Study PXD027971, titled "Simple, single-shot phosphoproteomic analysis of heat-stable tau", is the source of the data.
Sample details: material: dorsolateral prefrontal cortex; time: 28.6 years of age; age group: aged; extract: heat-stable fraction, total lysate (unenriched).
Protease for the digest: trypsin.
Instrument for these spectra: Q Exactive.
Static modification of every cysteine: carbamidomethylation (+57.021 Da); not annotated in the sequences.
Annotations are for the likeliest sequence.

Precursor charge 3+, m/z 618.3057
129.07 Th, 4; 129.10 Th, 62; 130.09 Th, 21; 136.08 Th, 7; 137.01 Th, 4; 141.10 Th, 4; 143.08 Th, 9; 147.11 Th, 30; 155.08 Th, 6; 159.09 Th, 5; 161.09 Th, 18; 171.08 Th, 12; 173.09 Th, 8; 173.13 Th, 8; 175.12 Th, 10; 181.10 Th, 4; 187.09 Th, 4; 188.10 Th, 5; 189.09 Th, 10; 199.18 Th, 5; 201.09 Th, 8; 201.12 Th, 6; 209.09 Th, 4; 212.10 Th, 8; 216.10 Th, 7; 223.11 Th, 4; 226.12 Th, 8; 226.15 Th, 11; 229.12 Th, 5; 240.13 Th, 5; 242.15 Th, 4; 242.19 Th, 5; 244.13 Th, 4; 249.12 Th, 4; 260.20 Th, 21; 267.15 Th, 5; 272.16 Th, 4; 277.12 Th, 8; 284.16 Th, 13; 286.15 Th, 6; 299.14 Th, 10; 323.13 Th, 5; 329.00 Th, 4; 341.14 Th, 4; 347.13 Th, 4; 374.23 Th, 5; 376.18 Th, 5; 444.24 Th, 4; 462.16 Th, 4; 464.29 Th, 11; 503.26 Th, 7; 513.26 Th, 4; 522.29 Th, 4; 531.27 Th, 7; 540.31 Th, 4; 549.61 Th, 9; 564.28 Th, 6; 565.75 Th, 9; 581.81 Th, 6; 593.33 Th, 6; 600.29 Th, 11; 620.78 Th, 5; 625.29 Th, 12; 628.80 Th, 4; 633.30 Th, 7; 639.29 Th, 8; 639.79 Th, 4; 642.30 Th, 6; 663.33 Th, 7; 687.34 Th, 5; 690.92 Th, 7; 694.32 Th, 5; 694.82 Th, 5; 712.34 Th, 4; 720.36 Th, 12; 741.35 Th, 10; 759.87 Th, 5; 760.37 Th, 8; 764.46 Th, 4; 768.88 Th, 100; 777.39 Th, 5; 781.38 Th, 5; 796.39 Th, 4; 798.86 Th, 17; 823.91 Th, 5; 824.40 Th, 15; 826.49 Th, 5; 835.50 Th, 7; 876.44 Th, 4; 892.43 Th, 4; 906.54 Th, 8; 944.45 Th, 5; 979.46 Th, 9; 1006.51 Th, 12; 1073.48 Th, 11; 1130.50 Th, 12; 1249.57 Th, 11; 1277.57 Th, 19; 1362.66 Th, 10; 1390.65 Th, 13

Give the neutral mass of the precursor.
First m/z − 1.00728, then × 3: 1851.895 Da.

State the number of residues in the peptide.
16 residues.

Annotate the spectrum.
768.88 → y_13^2
129.10 → y_1-H2O
147.11 → y_1
130.09 → y_1-NH3
260.20 → y_2
161.09 → a_2
824.40 → y_14-NH3^2
1006.51 → y_9
171.08 → b_2-H2O
720.36 → y_12^2
464.29 → y_4
299.14 → b_3-H2O
189.09 → b_2
760.37 → y_13-NH3^2
663.33 → y_11^2
136.08 → immonium Y
531.27 → int(PNYR)
593.33 → y_5
581.81 → y_10^2
944.45 → b_8
823.91 → y_14-H2O^2
242.19 → y_2-H2O
759.87 → y_13-H2O^2
781.38 → y_7
876.44 → y_15^2
892.43 → y_8-NH3

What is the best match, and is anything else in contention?
TSQPNYRPQGMEGFLK (prob. 99%)

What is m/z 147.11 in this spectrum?
m/z 147.11 = y_1; the last residue (K), charge 1+.